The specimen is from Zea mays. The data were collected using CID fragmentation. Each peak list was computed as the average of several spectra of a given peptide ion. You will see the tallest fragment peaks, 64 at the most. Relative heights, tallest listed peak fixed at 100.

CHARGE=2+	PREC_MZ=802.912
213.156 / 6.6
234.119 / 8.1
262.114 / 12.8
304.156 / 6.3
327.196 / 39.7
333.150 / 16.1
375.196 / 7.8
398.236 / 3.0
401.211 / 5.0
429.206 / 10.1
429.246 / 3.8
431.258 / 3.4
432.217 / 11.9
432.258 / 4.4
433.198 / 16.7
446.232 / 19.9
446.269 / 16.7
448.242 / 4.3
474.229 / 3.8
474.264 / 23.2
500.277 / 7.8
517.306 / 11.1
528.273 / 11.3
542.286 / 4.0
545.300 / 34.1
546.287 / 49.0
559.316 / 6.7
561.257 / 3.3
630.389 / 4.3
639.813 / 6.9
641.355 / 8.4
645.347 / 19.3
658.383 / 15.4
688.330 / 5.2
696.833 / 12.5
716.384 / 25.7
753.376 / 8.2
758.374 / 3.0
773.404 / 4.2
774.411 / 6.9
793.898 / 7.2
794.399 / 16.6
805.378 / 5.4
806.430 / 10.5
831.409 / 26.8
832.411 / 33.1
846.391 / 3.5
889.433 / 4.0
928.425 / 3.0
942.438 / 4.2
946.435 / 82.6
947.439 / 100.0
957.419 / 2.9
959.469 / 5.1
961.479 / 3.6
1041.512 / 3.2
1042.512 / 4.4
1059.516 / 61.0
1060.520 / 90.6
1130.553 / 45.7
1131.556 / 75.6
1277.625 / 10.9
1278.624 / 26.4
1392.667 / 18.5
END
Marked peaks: 213.156 -> b2 | 304.156 -> y2 | 433.198 -> y3 | 528.273 -> b5-H2O | 546.287 -> b5 | 641.355 -> b6-H2O | 645.347 -> y5 | 688.330 -> y12-NH3++ | 696.833 -> y12++ | 716.384 -> y6 | 753.376 -> y13++ | 774.411 -> b7 | 793.898 -> precursor-H2O++ | 794.399 -> precursor-NH3++ | 831.409 -> y7 | 889.433 -> b8 | 928.425 -> y8-H2O | 942.438 -> b9-H2O | 946.435 -> y8 | 1041.512 -> b10-H2O | 1042.512 -> b10-NH3 | 1059.516 -> b10 | 1130.553 -> y10 | 1277.625 -> y11 | 1392.667 -> y12
Candidate sequences: {"VLN(+0.98)FAIDDAVLEER": 0.99}
Molecular formula: C71H113N17O25; Monoisotopic mass: 1603.8094 Da; Explained intensity: 42%; Backbone bonds with an ion: 12 of 13